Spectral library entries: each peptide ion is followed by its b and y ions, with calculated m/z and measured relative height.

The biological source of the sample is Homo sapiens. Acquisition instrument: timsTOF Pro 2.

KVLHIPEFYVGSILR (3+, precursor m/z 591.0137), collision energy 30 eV
482.784 41 <b8^2>
488.319 100 <y4>
545.341 54 <y5>
591.398 34 <b5>
613.850 75 <b10^2>
644.409 57 <y6>
807.472 54 <y7>
954.541 18 <y8>
1083.583 38 <y9>
1127.625 36 <b9>

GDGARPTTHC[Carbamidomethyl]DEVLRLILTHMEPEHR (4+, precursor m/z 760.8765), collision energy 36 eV
441.220 100 <y3>
527.230 43 <b10^2>
655.316 42 <b7>
766.412 92 <y12^2>
822.954 48 <y13^2>
833.392 87 <b15^2>
1168.480 18 <b11>
1193.591 52 <y19^2>
1292.642 68 <y21^2>
1396.591 53 <b13>

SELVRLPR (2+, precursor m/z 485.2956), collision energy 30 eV
217.082 68 <b2>
272.172 40 <y2>
330.166 39 <b3>
385.256 70 <y3>
585.336 100 <b5>
640.425 58 <y5>
698.420 15 <b6>
795.472 15 <b7>

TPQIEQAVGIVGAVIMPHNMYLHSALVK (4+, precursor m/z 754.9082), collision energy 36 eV
359.265 18 <y3>
430.302 52 <y4>
440.250 77 <b4>
517.334 100 <y5>
588.316 69 <y10^2>
656.845 82 <y11^2>
697.352 39 <b6>
705.372 77 <y12^2>
767.477 42 <y7>
768.389 55 <b7>
770.892 16 <y13^2>
827.434 69 <y14^2>
867.457 26 <b8>
876.968 35 <y15^2>
912.487 39 <y16^2>
924.479 48 <b9>
930.541 39 <y8>
940.997 79 <y17^2>
990.531 35 <y18^2>
1037.563 42 <b10>
1175.624 35 <y10>
1409.736 16 <y12>
1409.759 34 <y26^2>
1540.776 81 <y13>

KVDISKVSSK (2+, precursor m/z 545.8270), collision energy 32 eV
228.171 7 <b2>
234.145 85 <y2>
321.177 39 <y3>
343.198 38 <b3>
420.245 16 <y4>
456.282 35 <b4>
543.314 76 <b5>
548.340 35 <y5>
635.372 92 <y6>
671.409 32 <b6>
748.456 32 <y7>
770.477 24 <b7>
857.509 18 <b8>
863.483 100 <y8>
944.541 35 <b9>
962.552 32 <y9>

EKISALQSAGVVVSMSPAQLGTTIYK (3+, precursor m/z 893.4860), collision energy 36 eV
310.176 14 <y2>
371.229 37 <b3>
423.260 15 <y3>
462.263 38 <y8^2>
524.308 64 <y4>
529.298 62 <b5>
542.803 15 <b11^2>
546.308 81 <y10^2>
589.824 31 <y11^2>
592.338 16 <b12^2>
625.356 25 <y5>
641.872 42 <b13^2>
642.382 47 <b6>
682.377 46 <y6>
685.388 26 <b14^2>
698.861 100 <y13^2>
748.395 31 <y14^2>
750.908 12 <b15^2>
794.424 51 <b16^2>
795.461 46 <y7>
857.473 26 <b8>
923.520 12 <y8>
928.510 43 <b9>
955.009 59 <y19^2>
994.557 27 <y9>
999.040 12 <b20^2>
1019.038 63 <y20^2>
1084.600 12 <b11>
1091.609 52 <y10>
1128.599 93 <b23^2>
1178.642 44 <y11>
1183.668 65 <b12>
1211.156 46 <y24^2>
1282.737 14 <b13>
1309.682 51 <y12>
1369.769 47 <b14>
1396.714 14 <y13>
1495.782 14 <y14>
1594.851 32 <y15>

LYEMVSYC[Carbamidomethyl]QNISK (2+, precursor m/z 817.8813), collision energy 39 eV
234.145 39 <y2>
277.155 100 <b2>
347.229 10 <y3>
406.197 64 <b3>
461.272 17 <y4>
537.238 21 <b4>
589.330 18 <y5>
636.306 24 <b5>
723.338 24 <b6>
749.361 19 <y6>
912.424 39 <y7>
999.456 43 <y8>
1098.525 17 <y9>
1229.565 37 <y10>
1288.534 19 <b10>
1358.608 23 <y11>

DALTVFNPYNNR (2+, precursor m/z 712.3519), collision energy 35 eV
663.321 94 <y5>
777.364 100 <y6>
924.432 31 <y7>
1023.501 84 <y8>
1124.548 34 <y9>

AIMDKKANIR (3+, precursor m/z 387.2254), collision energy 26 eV
175.119 27 <y1>
365.240 47 <y6^2>
402.246 19 <y3>
473.283 100 <y4>
601.378 53 <y5>
687.386 15 <b6>
729.473 32 <y6>
844.500 20 <y7>
975.540 39 <y8>

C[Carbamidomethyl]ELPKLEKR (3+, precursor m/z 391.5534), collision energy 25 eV
290.081 39 <b2>
303.214 54 <y2>
385.748 65 <y6^2>
403.165 31 <b3>
432.257 35 <y3>
545.341 100 <y4>
673.436 48 <y5>
770.488 18 <y6>

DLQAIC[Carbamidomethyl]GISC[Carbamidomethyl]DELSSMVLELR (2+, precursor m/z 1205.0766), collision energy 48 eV
288.203 17 <y2>
357.177 62 <b3>
417.246 100 <y3>
428.214 68 <b4>
530.330 75 <y4>
541.298 35 <b5>
629.398 19 <y5>
701.329 78 <b6>
758.350 36 <b7>
760.439 16 <y6>
847.471 35 <y7>
871.434 86 <b8>
934.503 94 <y8>
958.466 48 <b9>
1047.587 36 <y9>
1176.629 16 <y10>
1291.656 63 <y11>
1538.719 63 <y13>

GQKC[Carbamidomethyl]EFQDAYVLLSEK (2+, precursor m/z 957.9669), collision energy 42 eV
314.182 37 <b3>
363.187 100 <y3>
474.213 13 <b4>
476.271 21 <y4>
589.356 48 <y5>
603.255 41 <b5>
688.424 25 <y6>
750.324 47 <b6>
851.487 40 <y7>
878.383 46 <b7>
922.524 21 <y8>
993.409 9 <b8>
1037.551 24 <y9>
1165.610 9 <y10>
1227.510 25 <b10>
1312.678 23 <y11>
1326.578 22 <b11>
1441.721 43 <y12>
1552.746 19 <b13>
1601.752 16 <y13>